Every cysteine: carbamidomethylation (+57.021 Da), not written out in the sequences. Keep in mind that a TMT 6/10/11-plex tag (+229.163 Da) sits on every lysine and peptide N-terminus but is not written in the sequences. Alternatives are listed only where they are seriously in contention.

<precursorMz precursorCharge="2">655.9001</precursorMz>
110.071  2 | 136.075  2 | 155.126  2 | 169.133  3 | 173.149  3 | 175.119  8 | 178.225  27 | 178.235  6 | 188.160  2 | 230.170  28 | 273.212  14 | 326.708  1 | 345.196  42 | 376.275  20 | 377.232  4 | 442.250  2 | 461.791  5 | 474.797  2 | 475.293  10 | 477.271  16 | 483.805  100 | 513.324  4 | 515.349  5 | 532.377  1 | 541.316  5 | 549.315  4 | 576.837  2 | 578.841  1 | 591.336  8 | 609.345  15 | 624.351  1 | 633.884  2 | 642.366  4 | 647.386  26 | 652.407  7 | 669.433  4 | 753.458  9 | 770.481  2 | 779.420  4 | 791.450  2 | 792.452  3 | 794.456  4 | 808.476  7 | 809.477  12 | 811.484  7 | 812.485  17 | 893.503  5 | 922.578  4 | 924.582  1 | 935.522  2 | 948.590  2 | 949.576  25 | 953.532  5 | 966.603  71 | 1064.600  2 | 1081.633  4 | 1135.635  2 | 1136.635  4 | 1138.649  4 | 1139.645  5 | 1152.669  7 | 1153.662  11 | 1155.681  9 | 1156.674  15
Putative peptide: DPVTHRK (almost certain)
Modified residues: only the fixed ones | Matched intensity: 62% | Bond coverage: 6 of 6 | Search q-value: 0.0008 | Observed mass: 1309.786 Da | Order not shown by the fragments: none
Ion assignments:
| m/z | ion |
|---|---|
| 376.275 | y1 |
| 532.377 | y2 |
| 669.433 | y3 |
| 770.481 | y4 |
| 966.603 | y6 |
| 483.805 | y6(2+) |
| 345.196 | b1 |
| 442.250 | b2 |
| 541.316 | b3 |
| 642.366 | b4 |
| 779.420 | b5 |
| 935.522 | b6 |
| 515.349 | y2-17 |
| 652.407 | y3-17 |
| 753.458 | y4-17 |
| 377.232 | y4-17(2+) |
| 948.590 | y6-18 |
| 949.576 | y6-17 |
| 474.797 | y6-18(2+) |
| 475.293 | y6-17(2+) |
| 624.351 | b4-18 |
| 513.324 | a3 |
| 647.386 | precursor-17(2+) |
| 591.336 | internal PVTHR |
| 110.071 | Imm-H |
| 230.170 | tag ion |

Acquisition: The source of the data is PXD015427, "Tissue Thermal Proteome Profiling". Source species: Rattus norvegicus. Enzymatic digestion was performed using trypsin. Instrument: Q Exactive (fragmentation by HCD).